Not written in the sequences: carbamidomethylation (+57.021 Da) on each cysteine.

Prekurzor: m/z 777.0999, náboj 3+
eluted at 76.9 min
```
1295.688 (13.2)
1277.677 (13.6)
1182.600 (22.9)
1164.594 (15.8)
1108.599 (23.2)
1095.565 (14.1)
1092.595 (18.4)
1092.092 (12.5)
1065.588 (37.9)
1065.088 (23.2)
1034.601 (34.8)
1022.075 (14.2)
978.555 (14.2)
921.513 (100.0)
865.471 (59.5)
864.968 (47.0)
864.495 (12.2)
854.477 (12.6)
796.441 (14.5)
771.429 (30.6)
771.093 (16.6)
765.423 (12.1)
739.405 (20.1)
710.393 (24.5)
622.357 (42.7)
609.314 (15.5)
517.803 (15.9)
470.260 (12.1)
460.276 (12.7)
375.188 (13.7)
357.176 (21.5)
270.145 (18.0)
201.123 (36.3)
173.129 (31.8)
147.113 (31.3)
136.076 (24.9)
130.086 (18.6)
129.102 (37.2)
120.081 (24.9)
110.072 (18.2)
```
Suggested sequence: LSSSIIHEIDSILGNKPYSKK [0.99]
Chemical formula: C104H173N27O33; Precursor error: +3.8 ppm; Share of listed intensity explained: 89%; Protein: Voltage-gated potassium channel subunit beta-2 (KCNAB2, Q13303); Position in protein: 343-363; Measured neutral mass: 2328.278 Da
Fragment matches: H immonium at 110.072; y1-H2O at 129.102; y1-NH3 at 130.086; Y immonium at 136.076; y1 at 147.113; a2 at 173.129; b2 at 201.123; b3-H2O at 270.145; b4-H2O at 357.176; b4 at 375.188; b5-H2O at 470.260; y9^2 at 517.803; y5 at 622.357; y19^3 at 710.393; y20^3 at 739.405; p-H2O^3 at 771.093; p-NH3^3 at 771.429; y14^2 at 796.441; y7 at 864.495; y15^2 at 864.968; y15^2+i at 865.471; y8 at 921.513; y9 at 1034.601; y19^2 at 1065.088; y19^2+i at 1065.588; b20^2 at 1092.092; b20^2+i at 1092.595; b10 at 1095.565; y20^2 at 1108.599; b11-H2O at 1164.594; b11 at 1182.600; b12-H2O at 1277.677; b12 at 1295.688

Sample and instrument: The sample was taken from Homo sapiens. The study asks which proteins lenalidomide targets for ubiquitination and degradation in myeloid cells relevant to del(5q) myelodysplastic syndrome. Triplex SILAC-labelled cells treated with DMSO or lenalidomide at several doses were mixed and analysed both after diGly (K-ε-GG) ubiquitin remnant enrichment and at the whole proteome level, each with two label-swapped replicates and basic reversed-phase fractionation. Proteins were cut into peptides with trypsin. Fragmentation | HCD.